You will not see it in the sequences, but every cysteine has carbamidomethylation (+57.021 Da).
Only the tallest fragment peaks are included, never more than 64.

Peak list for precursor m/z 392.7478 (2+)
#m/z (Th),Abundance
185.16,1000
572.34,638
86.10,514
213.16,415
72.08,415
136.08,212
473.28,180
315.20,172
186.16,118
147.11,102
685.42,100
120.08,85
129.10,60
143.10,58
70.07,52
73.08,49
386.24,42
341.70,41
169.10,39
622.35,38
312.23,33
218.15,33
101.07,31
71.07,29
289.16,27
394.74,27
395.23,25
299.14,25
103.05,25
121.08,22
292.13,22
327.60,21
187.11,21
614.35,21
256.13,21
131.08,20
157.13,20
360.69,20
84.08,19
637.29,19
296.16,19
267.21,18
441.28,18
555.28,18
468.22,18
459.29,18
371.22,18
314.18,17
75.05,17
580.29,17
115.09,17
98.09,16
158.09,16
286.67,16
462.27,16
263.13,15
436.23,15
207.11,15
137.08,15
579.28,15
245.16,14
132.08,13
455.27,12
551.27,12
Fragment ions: 70.07 immonium P, 72.08 immonium V, 84.08 immonium K-NH3, 86.10 immonium L/I, 129.10 y_1-H2O, 147.11 y_1, 169.10 internal-AP, 185.16 a_2, 187.11 internal-VS, 213.16 b_2, 218.15 y_2, 256.13 internal-SAP, 286.67 y_6++, 312.23 b_3, 315.20 y_3, 386.24 y_4, 455.27 y_5-H2O, 473.28 y_5, 572.34 y_6, 685.42 y_7
Suggested sequence: VIVSAPAK (99%)
Modifications: none
Theoretical neutral mass: 783.4854 Da
Mass error: -5.6 ppm
Protein match: Glyceraldehyde-3-phosphate dehydrogenase (gap, A0ABR6V6I8)
Location: 120-127
Order not shown by the fragments: none

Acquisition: Source species: Pseudomonas taiwanensis. Proteolysis: trypsin. Recorded on 6550 iFunnel Q-TOF LC/MS.